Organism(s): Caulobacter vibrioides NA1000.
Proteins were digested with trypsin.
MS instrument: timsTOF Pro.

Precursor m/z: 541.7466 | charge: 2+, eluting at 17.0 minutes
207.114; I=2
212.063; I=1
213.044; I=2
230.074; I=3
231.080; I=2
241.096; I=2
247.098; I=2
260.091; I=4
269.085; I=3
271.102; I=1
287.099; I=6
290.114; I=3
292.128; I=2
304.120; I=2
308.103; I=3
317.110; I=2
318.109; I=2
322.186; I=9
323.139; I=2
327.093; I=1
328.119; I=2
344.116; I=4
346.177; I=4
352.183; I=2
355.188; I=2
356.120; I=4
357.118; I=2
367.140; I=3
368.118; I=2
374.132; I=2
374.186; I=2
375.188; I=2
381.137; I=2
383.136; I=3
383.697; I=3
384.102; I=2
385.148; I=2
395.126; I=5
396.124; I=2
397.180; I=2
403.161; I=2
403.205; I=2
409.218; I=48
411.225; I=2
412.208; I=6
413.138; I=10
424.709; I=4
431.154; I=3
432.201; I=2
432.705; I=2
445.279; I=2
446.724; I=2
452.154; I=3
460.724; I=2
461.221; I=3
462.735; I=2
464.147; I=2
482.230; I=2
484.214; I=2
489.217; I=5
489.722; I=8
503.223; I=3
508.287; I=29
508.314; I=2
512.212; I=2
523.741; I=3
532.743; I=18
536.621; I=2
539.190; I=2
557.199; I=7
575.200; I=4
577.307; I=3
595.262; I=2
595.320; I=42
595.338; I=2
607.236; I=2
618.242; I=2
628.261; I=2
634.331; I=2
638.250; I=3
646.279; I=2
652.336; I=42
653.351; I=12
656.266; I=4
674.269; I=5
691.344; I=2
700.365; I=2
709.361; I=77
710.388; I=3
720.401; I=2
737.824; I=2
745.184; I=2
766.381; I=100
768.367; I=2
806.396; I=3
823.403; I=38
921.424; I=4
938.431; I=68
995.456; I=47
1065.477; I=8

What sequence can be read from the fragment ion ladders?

With m/z 541.7466 and charge 2+, the precursor has a neutral mass of 1081.479 Da.

For the y series, read from the C-terminus and start from water plus a proton (19.018):
y2 322.186: +303.168 = a gap that could be F + R
y3 409.218: +87.032 = S
y4 508.287: +99.069 = V
y5 595.320: +87.033 = S
y6 652.336: +57.016 = G
y7 709.361: +57.025 = G
y8 766.381: +57.020 = G
y9 823.403: +57.022 = G
y10 938.431: +115.028 = tentatively D
y11 995.456: +57.025 = G
Difference between MH+ and the last y ion: 87.03 = S

Here is the b series, read from the N-terminus and starting from a proton (1.007):
b? 260.091: +259.084 = a gap that could be C(+57.02) + V, or M + Q
b? 317.110: +57.019 = G
b? 374.132: +57.022 = G
b? 431.154: +57.022 = G
b? 575.200: +144.046 = a gap that could be G + S
b? 674.269: +99.069 = V
Delta (MH+ - H2O - last b): 390.21 = a stretch of undetermined residues

Result: SG<115.028>GGGGSVS<303.168>, incomplete where a mass is shown.

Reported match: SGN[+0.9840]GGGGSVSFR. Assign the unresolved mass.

N[+0.9840] accounts for the 115.028 gap (calc. 115.027).
FR accounts for the 303.168 gap (calc. 303.170).
Calculated mass 1081.479 Da; observed 1081.479 Da.

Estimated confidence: 0.99
Fragment assignments: 322.186 y2 | 409.218 y3 | 508.287 y4 | 595.320 y5 | 652.336 y6 | 709.361 y7 | 355.188 y7²⁺ | 766.381 y8 | 383.697 y8²⁺ | 823.403 y9 | 412.208 y9²⁺ | 938.431 y10 | 995.456 y11 | 260.091 b3 | 317.110 b4 | 374.132 b5 | 431.154 b6 | 575.200 b8 | 674.269 b9 | 577.307 y5-H2O | 634.331 y6-H2O | 691.344 y7-H2O | 346.177 y7-H2O²⁺ | 375.188 y8-NH3²⁺ | 403.205 y9-H2O²⁺ | 921.424 y10-NH3 | 489.217 y11-H2O²⁺ | 489.722 y11-NH3²⁺ | 356.120 b5-H2O | 413.138 b6-H2O | 557.199 b8-H2O | 656.266 b9-H2O | 646.279 a9 | 532.743 p-H2O²⁺ | 287.099 internal GN[+0.9840]GG